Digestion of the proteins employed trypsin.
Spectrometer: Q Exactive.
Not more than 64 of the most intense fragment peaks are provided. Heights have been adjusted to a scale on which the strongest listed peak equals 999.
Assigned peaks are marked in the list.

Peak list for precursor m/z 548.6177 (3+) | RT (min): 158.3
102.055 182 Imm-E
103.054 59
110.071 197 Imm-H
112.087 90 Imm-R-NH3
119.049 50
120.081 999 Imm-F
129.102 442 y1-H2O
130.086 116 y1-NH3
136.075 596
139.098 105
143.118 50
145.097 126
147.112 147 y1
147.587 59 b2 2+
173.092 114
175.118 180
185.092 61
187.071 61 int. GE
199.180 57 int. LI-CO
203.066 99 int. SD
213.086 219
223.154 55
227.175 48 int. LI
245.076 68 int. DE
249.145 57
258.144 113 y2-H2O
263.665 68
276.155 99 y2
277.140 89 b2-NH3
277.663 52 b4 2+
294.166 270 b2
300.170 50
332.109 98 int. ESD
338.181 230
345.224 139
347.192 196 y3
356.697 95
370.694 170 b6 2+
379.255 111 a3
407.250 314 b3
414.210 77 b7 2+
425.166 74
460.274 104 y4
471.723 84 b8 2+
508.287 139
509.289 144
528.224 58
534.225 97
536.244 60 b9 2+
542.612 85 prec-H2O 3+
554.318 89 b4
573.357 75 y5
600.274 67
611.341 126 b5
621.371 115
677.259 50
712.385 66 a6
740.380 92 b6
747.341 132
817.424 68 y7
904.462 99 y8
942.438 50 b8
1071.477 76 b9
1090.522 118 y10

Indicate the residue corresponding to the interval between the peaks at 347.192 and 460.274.
The observed gap, 113.082, agrees with the residue mass of leucine or isoleucine (L/I), 113.084.

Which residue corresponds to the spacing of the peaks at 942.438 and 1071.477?
The gap is 129.039, which matches glutamate (E), residue mass 129.043.

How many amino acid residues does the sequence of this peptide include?
Length: 14 residues.

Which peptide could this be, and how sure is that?
- RHIFGESDELIAEK - 99%

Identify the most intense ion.
m/z 120.081 is identified as Imm-F, representing the immonium ion of phenylalanine.

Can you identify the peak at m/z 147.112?
Identity of m/z 147.112: y1 - the last residue (K), charge 1+.